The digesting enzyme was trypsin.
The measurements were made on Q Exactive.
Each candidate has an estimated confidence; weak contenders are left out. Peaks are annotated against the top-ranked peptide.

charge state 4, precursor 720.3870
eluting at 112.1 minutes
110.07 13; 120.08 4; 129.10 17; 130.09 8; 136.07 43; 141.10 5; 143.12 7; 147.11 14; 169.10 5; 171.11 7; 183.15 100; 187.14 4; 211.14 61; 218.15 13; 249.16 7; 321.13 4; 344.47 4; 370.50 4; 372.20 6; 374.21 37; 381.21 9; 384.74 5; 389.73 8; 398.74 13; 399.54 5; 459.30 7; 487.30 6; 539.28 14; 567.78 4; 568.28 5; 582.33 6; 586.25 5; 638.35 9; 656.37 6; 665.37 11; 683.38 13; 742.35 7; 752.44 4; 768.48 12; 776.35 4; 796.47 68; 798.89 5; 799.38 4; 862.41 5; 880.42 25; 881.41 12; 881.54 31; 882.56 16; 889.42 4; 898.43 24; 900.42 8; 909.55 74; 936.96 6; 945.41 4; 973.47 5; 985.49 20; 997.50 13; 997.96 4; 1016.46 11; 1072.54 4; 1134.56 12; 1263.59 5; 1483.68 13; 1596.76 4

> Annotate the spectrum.
110.07: immonium H | 129.10: y1-18 | 130.09: y1-17 | 136.07: immonium Y | 143.12: internal-IG-28 | 147.11: y1 | 171.11: internal-IG | 183.15: internal-PI-28 | 211.14: internal-PI | 218.15: y2 | 372.20: b4 | 374.21: internal-PIY | 381.21: y3 | 389.73: b8-18(2+) | 398.74: b8(2+) | 539.28: y5 | 567.78: y10(2+) | 568.28: y10(2+) M+1 | 582.33: b6 | 638.35: y6 | 665.37: b7-18 | 683.38: b7 | 742.35: y13(2+) | 796.47: b8 | 798.89: y14(2+) | 880.42: y15(2+) | 881.41: y8-17 | 898.43: y8 | 909.55: b9 | 936.96: y16(2+) | 985.49: y17(2+) | 997.50: y9 | 1134.56: y10 | 1263.59: y11 | 1483.68: y13 | 1596.76: y14

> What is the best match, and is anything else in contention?
GGTRPITLIPIYIGYEHVMEVGTYAK (almost certain)

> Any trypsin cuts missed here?
None present.